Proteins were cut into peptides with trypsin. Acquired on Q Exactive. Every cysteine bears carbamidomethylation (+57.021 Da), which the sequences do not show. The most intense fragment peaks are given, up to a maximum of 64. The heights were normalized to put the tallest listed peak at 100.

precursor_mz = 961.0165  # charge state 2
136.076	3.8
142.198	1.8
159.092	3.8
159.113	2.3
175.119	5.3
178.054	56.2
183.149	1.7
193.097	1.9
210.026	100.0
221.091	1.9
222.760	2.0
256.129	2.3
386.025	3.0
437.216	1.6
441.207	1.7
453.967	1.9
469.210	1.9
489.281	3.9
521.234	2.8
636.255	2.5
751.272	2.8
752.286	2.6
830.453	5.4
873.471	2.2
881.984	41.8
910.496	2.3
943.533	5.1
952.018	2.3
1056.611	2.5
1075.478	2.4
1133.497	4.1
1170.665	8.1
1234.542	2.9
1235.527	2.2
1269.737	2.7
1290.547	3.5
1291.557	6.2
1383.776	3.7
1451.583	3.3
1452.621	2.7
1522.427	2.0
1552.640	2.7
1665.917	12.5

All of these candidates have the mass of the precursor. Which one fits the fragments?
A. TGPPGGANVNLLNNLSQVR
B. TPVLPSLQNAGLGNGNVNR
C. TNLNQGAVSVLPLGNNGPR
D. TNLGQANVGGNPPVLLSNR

A - TGPPGGANVNLLNNLSQVR. Ion matches (b and y): 12 for A, 2 for B, 2 for C and 3 for D.

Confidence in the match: 0.99
Peak labels: [(175.119, "y1"), (256.129, "b3"), (489.281, "y4"), (830.453, "y7"), (873.471, "y17-NH3(2+)"), (881.984, "y17(2+)"), (910.496, "y18(2+)"), (943.533, "y8"), (952.018, "p-H2O(2+)"), (1056.611, "y9"), (1170.665, "y10"), (1269.737, "y11"), (1383.776, "y12"), (1665.917, "y16")]